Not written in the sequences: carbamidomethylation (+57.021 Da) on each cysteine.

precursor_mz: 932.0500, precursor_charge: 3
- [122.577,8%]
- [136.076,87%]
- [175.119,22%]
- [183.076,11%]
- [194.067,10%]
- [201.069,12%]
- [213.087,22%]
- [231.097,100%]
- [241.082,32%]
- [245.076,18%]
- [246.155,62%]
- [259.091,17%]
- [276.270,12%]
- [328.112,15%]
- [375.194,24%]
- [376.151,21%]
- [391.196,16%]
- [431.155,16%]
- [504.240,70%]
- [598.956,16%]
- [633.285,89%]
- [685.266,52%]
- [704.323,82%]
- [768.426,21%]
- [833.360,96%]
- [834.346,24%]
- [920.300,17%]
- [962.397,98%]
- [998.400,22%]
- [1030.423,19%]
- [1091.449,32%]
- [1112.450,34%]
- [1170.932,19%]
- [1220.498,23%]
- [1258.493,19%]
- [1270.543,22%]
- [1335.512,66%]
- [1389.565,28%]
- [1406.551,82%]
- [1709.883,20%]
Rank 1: LDDPDEANQNYLADEEEEAEEEAR, 0.99
Chemical formula: C113H168N30O53
Precursor error: -3.3 ppm
Share of listed intensity explained: 81%
Organism: Homo sapiens
Measured neutral mass: 2793.128 Da
Residues whose order the peaks leave open: L1-E6, A7-Q9, Y11-L12
Peak annotations: 175.119 y1, 246.155 y2, 375.194 y3, 504.240 y4, 633.285 y5, 704.323 y6, 833.360 y7, 962.397 y8, 1091.449 y9, 1220.498 y10, 1335.512 y11, 1406.551 y12, 685.266 b6, 998.400 b9, 1112.450 b10, 1258.493 b11-NH3, 213.087 internal DP, 231.097 internal EE-CO, 241.082 internal EE-H2O, 245.076 internal DE, 259.091 internal EE, 328.112 internal DDP, 391.196 internal NYL, 136.076 Y immonium

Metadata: Sample organism: Homo sapiens. Cleaved with trypsin. Which fragmentation method? HCD.